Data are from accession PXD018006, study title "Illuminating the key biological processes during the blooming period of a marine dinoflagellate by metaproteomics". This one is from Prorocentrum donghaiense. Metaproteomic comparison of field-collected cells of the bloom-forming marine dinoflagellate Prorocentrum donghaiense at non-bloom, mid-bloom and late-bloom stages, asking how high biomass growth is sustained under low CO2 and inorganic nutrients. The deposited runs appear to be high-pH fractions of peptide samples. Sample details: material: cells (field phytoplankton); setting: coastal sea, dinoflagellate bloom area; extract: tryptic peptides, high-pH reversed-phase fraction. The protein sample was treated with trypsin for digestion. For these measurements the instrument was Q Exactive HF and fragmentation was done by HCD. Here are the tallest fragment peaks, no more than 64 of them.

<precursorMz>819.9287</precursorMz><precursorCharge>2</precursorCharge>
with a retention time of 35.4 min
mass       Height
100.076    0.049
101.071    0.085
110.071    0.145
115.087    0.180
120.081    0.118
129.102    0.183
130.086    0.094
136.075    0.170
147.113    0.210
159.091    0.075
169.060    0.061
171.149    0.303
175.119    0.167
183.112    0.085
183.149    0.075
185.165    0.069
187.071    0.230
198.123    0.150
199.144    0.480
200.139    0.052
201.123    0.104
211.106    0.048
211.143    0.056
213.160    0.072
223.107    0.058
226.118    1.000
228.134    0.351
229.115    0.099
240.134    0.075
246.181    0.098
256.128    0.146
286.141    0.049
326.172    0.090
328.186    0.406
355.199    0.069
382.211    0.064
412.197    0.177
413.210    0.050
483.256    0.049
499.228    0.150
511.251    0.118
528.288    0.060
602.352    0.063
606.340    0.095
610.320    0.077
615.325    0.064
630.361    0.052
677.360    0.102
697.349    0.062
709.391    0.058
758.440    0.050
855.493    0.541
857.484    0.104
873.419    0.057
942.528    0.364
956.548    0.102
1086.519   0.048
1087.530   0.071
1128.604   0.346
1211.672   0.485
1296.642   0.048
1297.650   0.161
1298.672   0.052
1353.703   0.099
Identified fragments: 147.113 y1+, 246.181 y2+, 602.352 y5+, 758.440 y7+, 855.493 y8+, 942.528 y9+, 1128.604 y10+, 1353.703 y12+, 677.360 y12++, 187.071 b2+, 286.141 b3+, 511.251 b5+, 129.102 y1-H2O+, 130.086 y1-NH3+, 169.060 b2-H2O+, 483.256 a5+, 328.186 internal-EVV, 382.211 internal-GVPQ, 412.197 internal-PQW, 499.228 internal-PQWS, 610.320 internal-PGVQEV, 101.071 imm. Q, 159.091 imm. W
Proposed sequence: EGVPQWSPGVQEVVK - confident
Chemical formula: C74H115N19O23
Monoisotopic mass: 1637.8413 Da
Matched intensity: 39%
Bond coverage: 9 of 14
Neutral mass: 1637.843 Da